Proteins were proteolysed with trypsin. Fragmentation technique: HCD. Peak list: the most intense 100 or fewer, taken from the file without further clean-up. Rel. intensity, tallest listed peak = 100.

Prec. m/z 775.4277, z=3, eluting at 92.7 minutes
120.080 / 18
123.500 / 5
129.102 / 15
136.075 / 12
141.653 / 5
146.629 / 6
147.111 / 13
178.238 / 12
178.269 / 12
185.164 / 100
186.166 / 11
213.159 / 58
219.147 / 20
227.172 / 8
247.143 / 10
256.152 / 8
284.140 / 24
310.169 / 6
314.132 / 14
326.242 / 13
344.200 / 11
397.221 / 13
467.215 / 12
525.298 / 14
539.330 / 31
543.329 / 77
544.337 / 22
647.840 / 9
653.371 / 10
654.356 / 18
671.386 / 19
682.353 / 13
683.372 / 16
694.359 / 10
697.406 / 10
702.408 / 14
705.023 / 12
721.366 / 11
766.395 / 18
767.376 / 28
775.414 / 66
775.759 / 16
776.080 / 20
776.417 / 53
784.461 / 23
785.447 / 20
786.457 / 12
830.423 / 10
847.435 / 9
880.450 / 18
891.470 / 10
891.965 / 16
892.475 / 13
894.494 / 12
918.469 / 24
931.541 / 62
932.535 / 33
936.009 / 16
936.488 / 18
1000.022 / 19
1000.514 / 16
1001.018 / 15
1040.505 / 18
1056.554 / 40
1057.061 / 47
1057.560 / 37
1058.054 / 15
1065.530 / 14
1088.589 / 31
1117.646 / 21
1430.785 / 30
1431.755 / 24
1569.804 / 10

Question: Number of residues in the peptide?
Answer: A total of 20 residues.

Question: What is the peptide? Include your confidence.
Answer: VILESHSKPTDSVFLQPWIK (prob. 99%)

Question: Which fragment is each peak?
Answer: 147.111 -> y1, 543.329 -> y4, 671.386 -> y5, 784.461 -> y6, 931.541 -> y7, 1117.646 -> y9, 1430.785 -> y12, 891.965 -> y15 2+, 1000.022 -> y17 2+, 1056.554 -> y18 2+, 213.159 -> b2, 326.242 -> b3, 766.395 -> b7, 894.494 -> b8, 647.840 -> b12 2+, 891.470 -> b16 2+, 129.102 -> y1-H2O, 654.356 -> y5-NH3, 185.164 -> a2, 219.147 -> internal VF-CO, 227.172 -> internal IL, 247.143 -> internal VF, 284.140 -> internal PW, 314.132 -> internal PTD, 397.221 -> internal PWI, 120.080 -> imm(F), 186.166 -> a2 M+1, 544.337 -> y4 M+1, 1057.061 -> y18 2+ M+1, 1057.560 -> y18 2+ M+2, 1058.054 -> y18 2+ M+3